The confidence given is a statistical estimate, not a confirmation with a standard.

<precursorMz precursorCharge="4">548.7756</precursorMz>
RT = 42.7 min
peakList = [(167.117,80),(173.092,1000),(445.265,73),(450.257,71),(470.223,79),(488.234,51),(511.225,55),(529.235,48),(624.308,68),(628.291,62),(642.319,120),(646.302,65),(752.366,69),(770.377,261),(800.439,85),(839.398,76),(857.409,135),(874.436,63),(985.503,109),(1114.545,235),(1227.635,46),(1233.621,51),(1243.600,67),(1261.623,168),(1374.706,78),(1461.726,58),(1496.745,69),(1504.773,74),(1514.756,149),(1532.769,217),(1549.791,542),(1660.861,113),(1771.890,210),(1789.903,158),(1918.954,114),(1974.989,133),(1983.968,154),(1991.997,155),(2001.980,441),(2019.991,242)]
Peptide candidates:
  ENRELQSKEFLSAKEETPG (99%)
PTMs: none
Molecular formula: C93H150N26O35
Share of listed intensity explained: 75%
Backbone bonds with an ion: 14 of 18
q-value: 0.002
Protein: Equilibrative nucleobase transporter 1 (SLC43A3, Q8NBI5)
Species: Homo sapiens
Precursor neutral mass: 2191.073 Da
Assignments:
173.092 → y2
488.234 → internal KEET
511.225 → b4-H2O
529.235 → b4
624.308 → b5-H2O
642.319 → b5
752.366 → b6-H2O
770.377 → b6
839.398 → b7-H2O
857.409 → b7
985.503 → b8
1114.545 → b9
1233.621 → a10
1243.600 → b10-H2O
1261.623 → b10
1374.706 → b11
1461.726 → b12
1504.773 → a13
1514.756 → b13-H2O
1532.769 → b13
1660.861 → b14
1771.890 → b15-H2O
1789.903 → b15
1918.954 → b16
1991.997 → a17
2001.980 → b17-H2O
2019.991 → b17

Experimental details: The study covers Homo sapiens and Human immunodeficiency virus 1. The study examines how HLA-C*12:02-restricted CD8+ T cells select an HIV-1 Pol escape mutant (PolV472A) and how KIR2DL2+ NK cells recognise cells infected with it. HLA class I immunopeptidomes were profiled from CD4.221-C*12:02 cells infected with wild-type NL4-3 or the PolV472A mutant virus, each sample split into odd and even HPLC fraction pools. Conditions of this sample: strain: CD4.221-C*12:02; material: B lymphoblastoid cells; treatment: HIV-1 NL4-3 infection; genotype: virus wild type; time: 3 days post infection; extract: HLA class I peptides (W6/32 immunoprecipitation); fraction: even fraction pool. Protease treatment was omitted before the peptides were measured. Instrument for these spectra: Q Exactive HF.